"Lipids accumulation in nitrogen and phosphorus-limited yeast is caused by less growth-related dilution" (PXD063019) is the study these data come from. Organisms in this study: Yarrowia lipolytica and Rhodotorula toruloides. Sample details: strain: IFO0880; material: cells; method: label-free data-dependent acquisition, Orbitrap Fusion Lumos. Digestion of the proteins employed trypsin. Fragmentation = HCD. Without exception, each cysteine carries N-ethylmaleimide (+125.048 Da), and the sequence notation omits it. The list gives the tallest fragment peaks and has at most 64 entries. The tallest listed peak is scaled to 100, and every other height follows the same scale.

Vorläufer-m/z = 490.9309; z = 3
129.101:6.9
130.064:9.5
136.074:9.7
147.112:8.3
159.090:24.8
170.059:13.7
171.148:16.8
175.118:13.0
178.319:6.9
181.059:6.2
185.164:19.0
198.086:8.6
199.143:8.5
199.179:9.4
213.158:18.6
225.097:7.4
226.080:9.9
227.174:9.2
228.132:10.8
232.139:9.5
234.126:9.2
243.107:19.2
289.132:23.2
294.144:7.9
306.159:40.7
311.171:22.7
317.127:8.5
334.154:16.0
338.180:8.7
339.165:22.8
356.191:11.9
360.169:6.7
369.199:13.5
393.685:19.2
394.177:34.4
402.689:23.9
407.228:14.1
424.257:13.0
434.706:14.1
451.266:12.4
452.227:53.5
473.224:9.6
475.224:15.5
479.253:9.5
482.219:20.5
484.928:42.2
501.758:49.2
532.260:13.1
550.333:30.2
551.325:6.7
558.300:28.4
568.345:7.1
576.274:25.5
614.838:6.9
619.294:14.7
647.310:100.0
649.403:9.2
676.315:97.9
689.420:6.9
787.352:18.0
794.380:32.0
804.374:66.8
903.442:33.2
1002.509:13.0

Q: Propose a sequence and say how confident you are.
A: QNIIVVQGSYHGR (99%)

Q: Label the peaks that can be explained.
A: 175.118 [y1], 232.139 [y2], 369.199 [y3], 532.260 [y4], 619.294 [y5], 676.315 [y6], 804.374 [y7], 402.689 [y7(2+)], 903.442 [y8], 452.227 [y8(2+)], 1002.509 [y9], 501.758 [y9(2+)], 558.300 [y10(2+)], 614.838 [y11(2+)], 243.107 [b2], 356.191 [b3], 568.345 [b5], 787.352 [y7-17], 393.685 [y7-18(2+)], 394.177 [y7-17(2+)], 225.097 [b2-18], 226.080 [b2-17], 338.180 [b3-18], 339.165 [b3-17], 451.266 [b4-18], 550.333 [b5-18], 649.403 [b6-18], 484.928 [parent-18(3+)], 171.148 [internal-VV-28], 185.164 [internal-IV-28], 199.143 [internal-VV], 199.179 [internal-II-28], 213.158 [internal-IV], 227.174 [internal-II], 228.132 [internal-NI], 136.074 [imm Y]
Likely co-fragmented peptide: WFATGAGDR, charge 2, m/z 490.73; its peaks: 334.154 [b2], 475.224 [y5], 576.274 [y6], 647.310 [y7], 794.380 [y8]